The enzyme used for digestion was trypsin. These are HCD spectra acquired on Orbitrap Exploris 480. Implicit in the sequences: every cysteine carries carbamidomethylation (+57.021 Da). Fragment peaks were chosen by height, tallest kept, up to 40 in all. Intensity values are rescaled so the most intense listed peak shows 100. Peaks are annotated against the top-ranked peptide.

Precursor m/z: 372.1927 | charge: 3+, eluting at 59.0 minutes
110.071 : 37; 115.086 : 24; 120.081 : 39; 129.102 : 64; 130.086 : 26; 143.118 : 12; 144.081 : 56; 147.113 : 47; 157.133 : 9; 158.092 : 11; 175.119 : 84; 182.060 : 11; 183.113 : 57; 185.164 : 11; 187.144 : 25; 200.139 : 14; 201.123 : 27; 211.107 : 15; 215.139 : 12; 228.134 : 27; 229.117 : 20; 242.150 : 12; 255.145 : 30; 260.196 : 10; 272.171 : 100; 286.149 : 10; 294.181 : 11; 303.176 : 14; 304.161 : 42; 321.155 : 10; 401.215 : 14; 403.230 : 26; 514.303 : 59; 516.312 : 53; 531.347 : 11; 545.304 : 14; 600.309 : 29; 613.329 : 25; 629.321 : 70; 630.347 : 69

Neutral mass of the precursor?
1113.556 Da, the result of (m/z minus 1.00728) times 3.

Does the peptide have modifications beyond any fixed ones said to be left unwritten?
None.

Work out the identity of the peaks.
175.12: y1 | 304.16: y2 | 228.13: b2 | 545.30: b5 | 158.09: y1-NH3 | 286.15: y2-H2O | 211.11: b2-NH3 | 200.14: a2 | 110.07: imm. H | 120.08: imm. F

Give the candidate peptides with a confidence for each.
LNGFLEHER - 98%

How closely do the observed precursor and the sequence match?
The theoretical m/z is 372.1928, which gives an error of -0.4 ppm.